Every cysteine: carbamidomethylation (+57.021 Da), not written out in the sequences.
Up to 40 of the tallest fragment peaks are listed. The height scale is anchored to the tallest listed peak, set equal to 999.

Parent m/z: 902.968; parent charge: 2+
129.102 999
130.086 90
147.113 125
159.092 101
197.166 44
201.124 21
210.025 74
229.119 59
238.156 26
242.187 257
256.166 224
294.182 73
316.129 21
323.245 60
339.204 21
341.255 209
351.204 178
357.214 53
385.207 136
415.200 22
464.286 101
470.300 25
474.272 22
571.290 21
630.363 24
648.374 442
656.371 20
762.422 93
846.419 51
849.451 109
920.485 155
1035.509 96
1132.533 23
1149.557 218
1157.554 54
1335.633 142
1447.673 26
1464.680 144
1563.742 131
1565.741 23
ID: IKVEWNDASNPSLGFK
Probability correct: 99%
Modified residues: none; Chemical formula: C82H125N21O25; Observed mass: 1803.921 Da; Residues whose order the peaks leave open: P11-S12
Matched peaks: 147.113: y1; 294.182: y2; 351.204: y3; 464.286: y4; 648.374: y6; 762.422: y7; 849.451: y8; 920.485: y9; 1035.509: y10; 1149.557: y11; 1335.633: y12; 1464.680: y13; 1563.742: y14; 846.419: y15++; 242.187: b2; 341.255: b3; 470.300: b4; 656.371: b5; 1157.554: b10; 129.102: y1-H2O; 130.086: y1-NH3; 630.363: y6-H2O; 1132.533: y11-NH3; 323.245: b3-H2O; 201.124: internal SL; 229.119: internal VE; 316.129: internal EW; 339.204: internal KVE-H2O; 357.214: internal KVE; 415.200: internal VEW; 159.092: imm. W

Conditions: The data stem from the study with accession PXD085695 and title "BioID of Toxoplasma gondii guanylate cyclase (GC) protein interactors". The sample comes from Toxoplasma gondii RH. Sample conditions: strain: RH; material: tachyzoites (purified from human foreskin fibroblasts); treatment: biotin 160 µM; time: 18 h; medium: D10 medium on human foreskin fibroblasts; extract: streptavidin pull-down of biotinylated proteins, on-bead trypsin digest. The proteins underwent trypsin digestion. Acquired on Q Exactive.